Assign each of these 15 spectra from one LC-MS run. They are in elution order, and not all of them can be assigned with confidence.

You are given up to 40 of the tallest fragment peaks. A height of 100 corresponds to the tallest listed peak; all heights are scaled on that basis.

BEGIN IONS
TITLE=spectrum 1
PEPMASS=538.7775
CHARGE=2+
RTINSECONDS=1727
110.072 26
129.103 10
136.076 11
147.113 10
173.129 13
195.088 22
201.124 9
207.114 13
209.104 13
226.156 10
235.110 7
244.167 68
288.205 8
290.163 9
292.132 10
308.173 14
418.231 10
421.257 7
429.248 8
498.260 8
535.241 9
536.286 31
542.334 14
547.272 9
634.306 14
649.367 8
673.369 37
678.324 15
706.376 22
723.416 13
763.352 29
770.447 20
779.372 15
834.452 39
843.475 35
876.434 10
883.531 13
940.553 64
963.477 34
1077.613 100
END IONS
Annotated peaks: y1-H2O 129.103; y1 147.113; a2 173.129; b2 201.124; y5 535.241; y6 634.306; y7 763.352; y8 876.434
Putative IDs:
- ISIEVSDDAK (0.99)
Modifications: none
Protein match: Chaperone protein ClpB (clpB, Q99VB5)
Location: 797-806
Organism: Staphylococcus aureus

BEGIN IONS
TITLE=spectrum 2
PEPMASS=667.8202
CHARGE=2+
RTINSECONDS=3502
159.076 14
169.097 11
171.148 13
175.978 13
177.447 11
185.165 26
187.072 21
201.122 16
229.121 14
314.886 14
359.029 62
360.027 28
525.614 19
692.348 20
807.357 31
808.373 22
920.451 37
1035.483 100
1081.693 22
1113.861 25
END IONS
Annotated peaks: a2 159.076; b2 187.072; y6 692.348; y7 807.357; y8 920.451; y9 1035.483
Putative IDs:
- DAIDIDTDITDK (0.90)
Modifications: none
Protein match: Bifunctional protein PyrR (pyrR, P65943)
Location: 85-96
Organism: Staphylococcus aureus

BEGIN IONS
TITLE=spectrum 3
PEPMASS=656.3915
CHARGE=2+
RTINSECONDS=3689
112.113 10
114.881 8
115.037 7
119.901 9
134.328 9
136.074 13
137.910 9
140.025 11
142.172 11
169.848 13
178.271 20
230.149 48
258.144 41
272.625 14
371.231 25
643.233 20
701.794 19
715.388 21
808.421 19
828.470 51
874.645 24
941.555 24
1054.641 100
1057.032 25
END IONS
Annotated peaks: a3 230.149; b3 258.144; y9 1054.641
Putative IDs:
- GSLKSNLKIHSK (0.60)
- none of these (0.40)

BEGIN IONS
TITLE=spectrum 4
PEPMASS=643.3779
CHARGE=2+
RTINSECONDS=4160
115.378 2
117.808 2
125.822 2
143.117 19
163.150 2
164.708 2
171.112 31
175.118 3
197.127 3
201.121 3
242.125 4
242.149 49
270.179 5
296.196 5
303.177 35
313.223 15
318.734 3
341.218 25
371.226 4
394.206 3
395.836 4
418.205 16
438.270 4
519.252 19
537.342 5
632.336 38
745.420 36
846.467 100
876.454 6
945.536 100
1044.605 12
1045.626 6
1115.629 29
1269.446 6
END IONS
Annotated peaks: y1 175.118; b2 242.149; a3 313.223; b3 341.218; internal IKE 371.226; y8 945.536; y9 1044.605
Putative IDs:
- QLVTEGLIKER (0.90)
Modifications: none

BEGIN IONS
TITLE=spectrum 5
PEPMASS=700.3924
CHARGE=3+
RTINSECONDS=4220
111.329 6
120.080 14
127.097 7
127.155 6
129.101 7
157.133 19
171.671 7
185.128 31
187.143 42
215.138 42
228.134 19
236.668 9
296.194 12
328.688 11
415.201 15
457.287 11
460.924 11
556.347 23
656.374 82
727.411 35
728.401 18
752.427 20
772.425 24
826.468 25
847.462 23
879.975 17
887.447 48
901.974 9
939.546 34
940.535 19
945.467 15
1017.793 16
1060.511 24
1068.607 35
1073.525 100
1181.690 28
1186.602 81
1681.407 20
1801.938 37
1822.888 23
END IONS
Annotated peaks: a2 157.133; b2 185.128; internal PVV 296.194; y6++ 328.688; y6 656.374; y7 727.411; y8 826.468; y9 939.546; y10 1068.607; y11 1181.690; y17 1801.938
Putative IDs:
- IALANNPSHLEIVAPVVEGR (0.90)
Modifications: none

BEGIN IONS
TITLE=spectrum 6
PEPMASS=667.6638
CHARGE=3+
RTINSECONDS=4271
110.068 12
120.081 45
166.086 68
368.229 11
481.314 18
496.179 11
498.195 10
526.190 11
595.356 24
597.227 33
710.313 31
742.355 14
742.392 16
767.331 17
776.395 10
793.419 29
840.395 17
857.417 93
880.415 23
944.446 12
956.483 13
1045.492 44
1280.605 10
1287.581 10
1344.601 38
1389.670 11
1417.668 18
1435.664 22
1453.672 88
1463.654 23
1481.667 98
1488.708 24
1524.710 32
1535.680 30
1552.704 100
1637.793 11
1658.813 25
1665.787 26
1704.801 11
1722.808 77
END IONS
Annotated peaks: imm. F 120.081; y1 166.086; b4 368.229; b5 481.314; b6 595.356; b7 742.392; b8-CH4SO 793.419; b8-NH3 840.395; b8 857.417; y9 944.446; b9 956.483; y10 1045.492; b13-CH4SO 1280.605; b12 1287.581; b13 1344.601; b14-CH4SO 1417.668; a14 1453.672; b14-H2O 1463.654; b14 1481.667; b15-CH4SO 1488.708; a15 1524.710; b15-NH3 1535.680; b15 1552.704; a16 1637.793; b17-CH4SO 1658.813; b16 1665.787; y16 1704.801; b17 1722.808
Putative IDs:
- KPAALNM(+15.99)DVTDDGHAIGLF (0.99)
Modifications: oxidation on M7
Protein match: Formate--tetrahydrofolate ligase (fhs, Q99TD2)
Location: 537-555
Organism: Staphylococcus aureus

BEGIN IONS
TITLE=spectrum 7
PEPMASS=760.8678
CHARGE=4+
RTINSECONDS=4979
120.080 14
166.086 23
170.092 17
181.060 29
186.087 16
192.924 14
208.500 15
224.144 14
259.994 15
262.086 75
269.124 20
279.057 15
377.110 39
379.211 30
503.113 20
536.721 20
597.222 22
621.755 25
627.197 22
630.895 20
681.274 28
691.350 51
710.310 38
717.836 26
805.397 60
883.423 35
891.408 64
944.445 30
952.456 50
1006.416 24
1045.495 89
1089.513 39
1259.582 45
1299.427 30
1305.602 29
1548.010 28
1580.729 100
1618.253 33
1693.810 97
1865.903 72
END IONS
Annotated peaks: imm. F 120.080; internal GQ 186.087; y3 379.211; b5 681.274; y6 691.350; y7 805.397; b7 891.408; y8 952.456; y9 1089.513; b11-NH3 1259.582; y14 1580.729; y15 1693.810; y17 1865.903
Putative IDs:
- WNHNEPLVGQTALFESGAHFNPSQGFR (0.90)
Modifications: none

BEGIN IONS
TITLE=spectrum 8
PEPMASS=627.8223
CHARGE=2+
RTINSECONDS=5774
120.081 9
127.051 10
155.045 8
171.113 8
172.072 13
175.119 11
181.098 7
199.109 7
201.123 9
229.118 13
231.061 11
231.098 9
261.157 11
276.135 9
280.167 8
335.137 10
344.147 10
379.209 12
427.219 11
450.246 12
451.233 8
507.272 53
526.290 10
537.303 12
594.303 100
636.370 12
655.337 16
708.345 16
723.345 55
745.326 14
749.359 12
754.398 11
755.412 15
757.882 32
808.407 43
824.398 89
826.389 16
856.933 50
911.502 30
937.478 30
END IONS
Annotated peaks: imm. F 120.081; b2 231.061; y2 261.157; b3 344.147; y4 537.303; y5 636.370; y7 911.502
Putative IDs:
- DDIFQVYLNK (0.90)
Modifications: none

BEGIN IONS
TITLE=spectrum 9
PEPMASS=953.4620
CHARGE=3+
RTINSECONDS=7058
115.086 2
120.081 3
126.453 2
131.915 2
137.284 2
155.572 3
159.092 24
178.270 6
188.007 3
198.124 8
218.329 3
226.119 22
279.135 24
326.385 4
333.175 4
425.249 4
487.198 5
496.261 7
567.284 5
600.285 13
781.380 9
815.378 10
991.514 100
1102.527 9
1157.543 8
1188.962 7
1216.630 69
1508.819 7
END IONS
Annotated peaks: imm. W 159.092; internal PQ-CO 198.124; internal PQ 226.119; y3 333.175; internal PQNM(+15.99) 487.198; y9++ 496.261; y5 567.284; internal PQNM(+15.99)L 600.285; y7 781.380; y9 991.514; y11 1216.630
Putative IDs:
- EVPQNM(+15.99)LSQLADGGWPQPIVDAYGEK (0.60)
- none of these (0.40)

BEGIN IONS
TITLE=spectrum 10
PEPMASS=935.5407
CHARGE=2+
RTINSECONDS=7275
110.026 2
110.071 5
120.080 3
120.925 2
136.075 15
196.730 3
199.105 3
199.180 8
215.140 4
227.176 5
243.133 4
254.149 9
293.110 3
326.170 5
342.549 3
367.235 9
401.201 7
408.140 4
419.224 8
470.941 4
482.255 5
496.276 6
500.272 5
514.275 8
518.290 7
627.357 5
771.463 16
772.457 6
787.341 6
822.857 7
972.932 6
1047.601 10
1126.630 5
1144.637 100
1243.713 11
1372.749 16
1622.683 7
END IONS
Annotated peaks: a2 199.180; internal TI 215.140; b2 227.176; internal IE 243.133; internal EVP 326.170; b4-H2O 367.235; internal GTIE 401.201; y5 419.224; y6 518.290; internal PMTLAI 627.357; y11 1047.601; y12-H2O 1126.630; y12 1144.637; y13 1243.713; y14 1372.749
Putative IDs:
- LIGTIEVPMTLAIVGGGTK (0.90)
Modifications: none

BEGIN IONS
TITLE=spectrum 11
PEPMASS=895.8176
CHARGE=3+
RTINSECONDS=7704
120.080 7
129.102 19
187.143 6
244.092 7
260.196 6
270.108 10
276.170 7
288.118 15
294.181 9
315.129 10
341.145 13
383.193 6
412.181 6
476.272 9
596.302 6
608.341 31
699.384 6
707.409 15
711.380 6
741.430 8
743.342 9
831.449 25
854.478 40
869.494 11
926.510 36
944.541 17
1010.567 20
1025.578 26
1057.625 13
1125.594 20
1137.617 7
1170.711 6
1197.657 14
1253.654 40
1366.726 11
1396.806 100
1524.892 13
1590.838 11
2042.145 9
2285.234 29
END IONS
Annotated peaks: imm. F 120.080; y1-H2O 129.102; internal DQ 244.092; y2 260.196; b3-H2O 270.108; internal FK 276.170; b3 288.118; internal DQA 315.129; b4-H2O 383.193; y4 476.272; y7 831.449; y8 944.541; y9 1057.625; y10 1170.711; y12 1396.806; y13 1524.892; y18 2042.145; y20 2285.234
Putative IDs:
- ADTIDQALADFKPEIIINQITDLK (0.90)
Modifications: none
Probable co-eluting peptide: LPVVNFAAGGVATPQDAALM(+15.99)M(+15.99)ELGADGVFVGSGIFK/4 at m/z 896.21, with y2 294.181; y6 608.341; y7 707.409; b7 741.430; y8 854.478; b10 926.510; y10 1010.567; b11 1025.578; y11 1125.594; b13 1197.657; y13 1253.654; y14 1366.726

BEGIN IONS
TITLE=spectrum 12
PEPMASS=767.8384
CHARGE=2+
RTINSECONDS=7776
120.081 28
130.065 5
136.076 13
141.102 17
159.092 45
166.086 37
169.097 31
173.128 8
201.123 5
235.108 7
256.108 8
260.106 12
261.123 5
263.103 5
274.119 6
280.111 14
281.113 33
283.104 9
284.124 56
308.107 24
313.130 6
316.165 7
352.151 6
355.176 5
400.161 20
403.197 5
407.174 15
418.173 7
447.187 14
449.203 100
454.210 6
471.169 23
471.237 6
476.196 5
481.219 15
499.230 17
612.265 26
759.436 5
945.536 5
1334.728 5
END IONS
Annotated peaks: imm. F 120.081; imm. Y 136.076; internal PA-CO 141.102; imm. W 159.092; y1 166.086; internal PA 169.097; internal SW-H2O 256.108; internal VC(+57.02) 260.106; internal YP 261.123; y2-H2O 263.103; internal SW 274.119; internal C(+57.02)F-CO 280.111; y2 281.113; internal PAD 284.124; internal C(+57.02)F 308.107; b3-H2O 313.130; y3 352.151; b4-H2O 400.161; internal VC(+57.02)F 407.174; b4 418.173; internal YPAD 447.187; y4 449.203; internal C(+57.02)FY 471.169; b5-H2O 499.230; y5 612.265
Putative IDs:
- GSWSVVC(+57.02)FYPADF (0.99)
Modifications: carbamidomethylation on C7
Protein match: Alkyl hydroperoxide reductase C (ahpC, P0A0B5)
Location: 33-45
Organism: Staphylococcus aureus

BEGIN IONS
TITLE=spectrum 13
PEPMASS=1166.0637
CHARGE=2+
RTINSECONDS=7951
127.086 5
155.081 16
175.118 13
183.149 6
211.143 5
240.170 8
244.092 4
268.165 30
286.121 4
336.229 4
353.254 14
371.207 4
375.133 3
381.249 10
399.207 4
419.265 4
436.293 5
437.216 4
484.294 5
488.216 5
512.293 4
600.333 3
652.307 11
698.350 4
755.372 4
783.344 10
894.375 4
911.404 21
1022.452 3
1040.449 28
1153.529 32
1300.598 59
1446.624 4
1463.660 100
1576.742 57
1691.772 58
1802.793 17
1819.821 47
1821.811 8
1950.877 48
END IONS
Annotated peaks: a2 127.086; b2 155.081; y1 175.118; internal PL-CO 183.149; internal PL 211.143; a3 240.170; internal QD 244.092; b3 268.165; a4 353.254; internal MQD 375.133; b4 381.249; y3 437.216; a5 484.294; internal LMQD 488.216; b5 512.293; y5 652.307; internal PLLMQD 698.350; b7 755.372; y6 783.344; y7-NH3 894.375; y7 911.404; y8 1040.449; y9 1153.529; y10 1300.598; y11-NH3 1446.624; y11 1463.660; y12 1576.742; y13 1691.772; y14-NH3 1802.793; y14 1819.821; y15 1950.877
Putative IDs:
- GPLLMQDIYFLEQMSQFDR (0.99)
Modifications: none

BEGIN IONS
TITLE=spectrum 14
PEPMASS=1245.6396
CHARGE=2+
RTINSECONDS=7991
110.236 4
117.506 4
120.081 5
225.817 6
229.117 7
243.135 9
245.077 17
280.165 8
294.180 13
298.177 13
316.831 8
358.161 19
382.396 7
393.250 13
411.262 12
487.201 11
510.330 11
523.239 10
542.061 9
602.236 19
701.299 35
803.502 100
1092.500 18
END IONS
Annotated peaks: imm. F 120.081; internal VE 229.117; internal EL 243.135; b2 245.077; internal IPS-H2O 280.165; y2 294.180; internal IPS 298.177; b3 358.161; y3 393.250; internal IPSL 411.262; b4 487.201; internal PSLLV 510.330; b5 602.236; b6 701.299; y7 803.502
Putative IDs:
- DELEDVVVENEVM(+15.99)GIPSLLVFK (0.90)
Modifications: oxidation on M13

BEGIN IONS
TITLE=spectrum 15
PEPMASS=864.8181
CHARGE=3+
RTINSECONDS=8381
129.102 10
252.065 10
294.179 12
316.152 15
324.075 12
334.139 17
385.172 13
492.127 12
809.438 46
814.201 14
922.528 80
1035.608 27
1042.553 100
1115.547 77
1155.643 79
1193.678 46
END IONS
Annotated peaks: y1-H2O 129.102; y2 294.179; internal ISD 316.152; b3 334.139; y7 809.438; y8 922.528; y9 1035.608; b10 1042.553; b11 1155.643; y11 1193.678
Putative IDs:
- GFEIKPEIAGLMLSAIISDSLLFK (0.90)
Modifications: none
Protein match: Probable manganese-dependent inorganic pyrophosphatase (ppaC, P65752)
Location: 131-154
Organism: Staphylococcus aureus

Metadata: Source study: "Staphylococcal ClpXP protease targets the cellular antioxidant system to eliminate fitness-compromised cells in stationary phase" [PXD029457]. Material from Staphylococcus aureus was analysed. The study asks how Staphylococcus aureus maintains population fitness in stationary phase after growth with excess glucose, proposing that acetate-induced protein damage triggers ClpXP-dependent cell death by degrading antioxidant capacity. Proteomes of a clpP mutant and wild type were compared in stationary phase, with three biological replicates per group. The digesting enzyme was trypsin. Spectrometer: Orbitrap Fusion Lumos.